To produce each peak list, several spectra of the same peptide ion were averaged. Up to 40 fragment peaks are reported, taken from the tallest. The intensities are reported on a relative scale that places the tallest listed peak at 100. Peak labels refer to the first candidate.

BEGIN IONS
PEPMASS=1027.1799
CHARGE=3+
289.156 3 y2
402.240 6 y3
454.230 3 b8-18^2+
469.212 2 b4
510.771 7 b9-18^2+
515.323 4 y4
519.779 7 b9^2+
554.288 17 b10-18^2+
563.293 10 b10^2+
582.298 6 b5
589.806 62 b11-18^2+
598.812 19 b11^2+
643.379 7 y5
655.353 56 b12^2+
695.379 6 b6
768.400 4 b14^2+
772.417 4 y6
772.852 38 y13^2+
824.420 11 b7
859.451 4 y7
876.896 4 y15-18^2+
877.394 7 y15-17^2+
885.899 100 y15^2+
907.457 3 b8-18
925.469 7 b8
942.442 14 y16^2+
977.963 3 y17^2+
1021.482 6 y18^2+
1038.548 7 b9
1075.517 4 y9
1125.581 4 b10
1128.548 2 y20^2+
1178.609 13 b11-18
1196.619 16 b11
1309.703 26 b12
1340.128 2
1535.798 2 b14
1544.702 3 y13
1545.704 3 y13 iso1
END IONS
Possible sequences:
* HSMIILETLSAIPEPQDEDTSEQLLNR	very strong
Mods: none; Molecular formula: C131H215N35O48S; Monoisotopic mass: 3078.5179 Da; Backbone bonds with an ion: 17 of 26; Stretches of unproven order: H1-I4, P13-E14, P15-E18, D19-T20, N26-R27

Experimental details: Species: Zea mays. Fragmentation | CID.